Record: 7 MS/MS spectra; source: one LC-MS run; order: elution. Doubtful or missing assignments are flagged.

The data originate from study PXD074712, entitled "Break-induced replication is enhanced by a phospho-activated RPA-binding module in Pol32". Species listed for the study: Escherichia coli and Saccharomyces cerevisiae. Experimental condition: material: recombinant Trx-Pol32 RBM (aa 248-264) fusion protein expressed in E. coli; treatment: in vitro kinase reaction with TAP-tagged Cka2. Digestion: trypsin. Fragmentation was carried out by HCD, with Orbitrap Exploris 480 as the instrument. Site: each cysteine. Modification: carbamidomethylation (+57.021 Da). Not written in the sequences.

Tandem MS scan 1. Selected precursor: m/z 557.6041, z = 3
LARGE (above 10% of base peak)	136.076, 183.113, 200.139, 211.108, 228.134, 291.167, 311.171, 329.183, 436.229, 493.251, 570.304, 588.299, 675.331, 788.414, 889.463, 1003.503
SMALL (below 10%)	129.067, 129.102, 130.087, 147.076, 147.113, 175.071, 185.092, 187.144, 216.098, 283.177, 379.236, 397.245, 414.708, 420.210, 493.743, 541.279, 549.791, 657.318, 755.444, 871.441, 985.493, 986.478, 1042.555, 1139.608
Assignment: SSDNQPSAEGSHLTLK
Match confidence: strong
Identified fragments: 570.304 (y11^2+); 147.113 (y1); 147.076 (a2); 1042.555 (y10); 1139.608 (y11); 175.071 (b2); 755.444 (y7); 129.102 (y1-H2O); 130.087 (y1-NH3)

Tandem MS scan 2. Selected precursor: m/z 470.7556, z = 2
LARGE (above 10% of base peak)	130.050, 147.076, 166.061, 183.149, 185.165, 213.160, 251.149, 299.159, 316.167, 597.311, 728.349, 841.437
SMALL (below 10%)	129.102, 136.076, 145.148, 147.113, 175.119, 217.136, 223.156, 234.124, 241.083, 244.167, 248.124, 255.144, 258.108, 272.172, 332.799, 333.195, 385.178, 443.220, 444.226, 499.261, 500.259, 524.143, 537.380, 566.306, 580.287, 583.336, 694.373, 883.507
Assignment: VLMPNNPR
Match confidence: very strong
Identified fragments: 597.311 (y5); 185.165 (a2); 213.160 (b2); 728.349 (y6); 299.159 (y5^2+); 841.437 (y7); 500.259 (y4); 175.119 (y1); 272.172 (y2); 255.144 (y2-NH3); 580.287 (y5-NH3)

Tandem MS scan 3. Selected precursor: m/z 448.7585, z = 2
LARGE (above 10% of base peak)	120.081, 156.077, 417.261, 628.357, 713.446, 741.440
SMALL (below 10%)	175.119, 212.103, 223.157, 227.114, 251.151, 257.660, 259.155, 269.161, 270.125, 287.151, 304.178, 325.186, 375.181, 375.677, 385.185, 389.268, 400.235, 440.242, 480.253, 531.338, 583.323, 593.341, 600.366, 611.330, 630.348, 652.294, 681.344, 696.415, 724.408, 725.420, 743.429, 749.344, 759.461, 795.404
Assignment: RFLPNLH
Match confidence: strong
Identified fragments: 156.077 (y1); 713.446 (a6); 628.357 (b5); 741.440 (b6); 417.261 (b3); 120.081 (immonium F); 440.242 (parent-NH3^2+); 600.366 (a5); 212.103 (int. PN); 389.268 (a3); 480.253 (y4); 269.161 (y2); 287.151 (b2-NH3); 611.330 (b5-NH3); 251.151 (y2-H2O); 304.178 (b2); 325.186 (int. LPN); 400.235 (b3-NH3); 593.341 (y5); 724.408 (b6-NH3); 257.660 (b4^2+)

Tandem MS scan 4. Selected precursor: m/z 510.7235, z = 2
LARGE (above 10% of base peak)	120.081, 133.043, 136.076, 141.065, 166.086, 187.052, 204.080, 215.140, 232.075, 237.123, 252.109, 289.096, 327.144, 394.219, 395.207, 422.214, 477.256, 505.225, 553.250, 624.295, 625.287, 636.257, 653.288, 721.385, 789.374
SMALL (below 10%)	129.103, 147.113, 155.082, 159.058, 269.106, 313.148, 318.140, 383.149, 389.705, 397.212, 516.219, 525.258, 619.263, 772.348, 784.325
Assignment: CAGINHMAF
Match confidence: very strong
Identified fragments: 204.080 (a2); 133.043 (a1); 166.086 (y1); 120.081 (immonium F); 327.144 (b6^2+); 232.075 (b2); 289.096 (b3); 252.109 (int. NH); 422.214 (int. GINH); 653.288 (b6); 625.287 (a6); 237.123 (y2); 789.374 (y7); 505.225 (y4); 636.257 (b6-NH3); 318.140 (b6-H2O^2+); 516.219 (b5); 619.263 (y5); 383.149 (int. NHM); 269.106 (int. HM); 772.348 (y7-NH3); 784.325 (b7)

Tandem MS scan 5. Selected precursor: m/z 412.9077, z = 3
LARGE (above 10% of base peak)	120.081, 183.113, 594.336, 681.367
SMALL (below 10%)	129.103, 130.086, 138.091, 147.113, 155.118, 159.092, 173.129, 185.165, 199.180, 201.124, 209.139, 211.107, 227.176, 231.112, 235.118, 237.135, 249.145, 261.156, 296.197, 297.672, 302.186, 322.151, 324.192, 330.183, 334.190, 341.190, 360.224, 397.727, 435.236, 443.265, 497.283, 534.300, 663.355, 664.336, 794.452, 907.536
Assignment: FT(-h2o)VLISPHVNK
Match confidence: strong
Identified fragments: 120.081 (immonium F); 183.113 (int. T(-h2o)V); 681.367 (y6); 594.336 (y5); 199.180 (int. LI-CO); 794.452 (y7); 497.283 (y4); 235.118 (int. PH); 237.135 (int. HV); 129.103 (y1-H2O); 227.176 (int. LI); 261.156 (y2); 907.536 (y8); 201.124 (int. IS); 360.224 (y3); 155.118 (int. T(-h2o)V-CO); 147.113 (y1); 302.186 (a3); 297.672 (y5^2+); 322.151 (int. SPH); 330.183 (b3); 249.145 (y4^2+); 663.355 (y6-H2O); 435.236 (int. ISPH); 334.190 (int. PHV); 209.139 (int. HV-CO); 296.197 (int. T(-h2o)VL); 443.265 (b4); 664.336 (y6-NH3); 341.190 (y6^2+); 173.129 (int. IS-CO); 231.112 (b2); 397.727 (y7^2+); 130.086 (y1-NH3)

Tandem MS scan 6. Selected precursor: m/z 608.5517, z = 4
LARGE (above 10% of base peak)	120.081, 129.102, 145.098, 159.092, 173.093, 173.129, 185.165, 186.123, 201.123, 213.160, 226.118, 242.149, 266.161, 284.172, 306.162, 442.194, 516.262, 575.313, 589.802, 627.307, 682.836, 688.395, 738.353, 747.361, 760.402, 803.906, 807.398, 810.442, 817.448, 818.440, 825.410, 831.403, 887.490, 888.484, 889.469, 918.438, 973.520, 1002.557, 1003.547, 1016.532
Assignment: GKPQTDPTLEWFLSHCHIHK
Match confidence: strong
Identified fragments: 129.102 (y1-H2O); 159.092 (immonium W); 442.194 (int. PQTD); 186.123 (b2); 682.836 (y10^2+); 747.361 (y11^2+); 284.172 (y2); 627.307 (b6); 807.398 (b8-H2O); 825.410 (b8); 589.802 (y9^2+); 918.438 (y7); 120.081 (immonium F); 738.353 (y11-H2O^2+); 803.906 (y12^2+); 831.403 (y6); 516.262 (y8^2+); 266.161 (y2-H2O)

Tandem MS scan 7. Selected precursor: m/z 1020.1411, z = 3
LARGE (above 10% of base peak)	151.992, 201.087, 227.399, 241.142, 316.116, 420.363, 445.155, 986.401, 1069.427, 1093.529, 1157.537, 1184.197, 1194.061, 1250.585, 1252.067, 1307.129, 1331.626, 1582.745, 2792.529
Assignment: EDAELDAETASMLVDHGNQQIFNPQER with an M+1 precursor
Match confidence: weak
Identified fragments: 1250.585 (y22^2+); 1307.129 (y23^2+); 445.155 (b4); 316.116 (b3); 1582.745 (y13)